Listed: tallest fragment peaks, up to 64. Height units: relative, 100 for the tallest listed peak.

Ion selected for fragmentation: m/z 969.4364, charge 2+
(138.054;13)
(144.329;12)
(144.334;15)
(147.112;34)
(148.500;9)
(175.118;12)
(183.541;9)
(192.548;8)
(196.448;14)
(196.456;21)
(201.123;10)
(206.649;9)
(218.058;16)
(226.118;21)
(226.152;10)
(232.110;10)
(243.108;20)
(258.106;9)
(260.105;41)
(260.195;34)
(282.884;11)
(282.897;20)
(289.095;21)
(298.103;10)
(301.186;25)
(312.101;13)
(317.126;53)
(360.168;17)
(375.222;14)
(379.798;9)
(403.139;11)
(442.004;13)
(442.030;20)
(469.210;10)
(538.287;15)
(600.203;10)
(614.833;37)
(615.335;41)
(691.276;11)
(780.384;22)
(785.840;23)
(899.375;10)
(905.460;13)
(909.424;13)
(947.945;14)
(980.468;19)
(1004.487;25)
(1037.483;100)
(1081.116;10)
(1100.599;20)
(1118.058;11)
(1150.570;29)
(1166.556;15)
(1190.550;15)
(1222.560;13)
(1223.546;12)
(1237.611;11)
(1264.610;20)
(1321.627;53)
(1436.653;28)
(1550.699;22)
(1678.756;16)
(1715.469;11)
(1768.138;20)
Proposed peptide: VC[+57.0215]GANDGNIGAENQYDIK
Conf.: 0.99
Other contenders: -
PTMs: carbamidomethylation on C2; Molecular formula: C79H124N24O31S; Monoisotopic mass: 1936.8585 Da; Precursor mass error: -0.1 ppm; Backbone bonds with an ion: 15 of 17; From protein: Uncharacterized protein (A0A671VBW7); Location: 45-62; Protein's organism: Sparus aurata; Order not shown by the fragments: V1-C2, N13-Q14
Marked peaks: 147.11 y1 | 260.20 y2 | 375.22 y3 | 538.29 y4 | 780.38 y6 | 909.42 y7 | 980.47 y8 | 1037.48 y9 | 1150.57 y10 | 1264.61 y11 | 1321.63 y12 | 1436.65 y13 | 1550.70 y14 | 1678.76 y16 | 260.11 b2 | 317.13 b3 | 600.20 b6-NH3 | 232.11 a2 | 218.06 int. C[+57.0215]G | 243.11 int. NQ | 258.11 int. GAE | 289.10 int. C[+57.0215]GA | 403.14 int. C[+57.0215]GAN

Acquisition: Origin (species): Sparus aurata. Conditions of this sample: material: skin mucus; treatment: hypoxia. Protein cleavage by trypsin. Measurements were performed with Q Exactive as the instrument.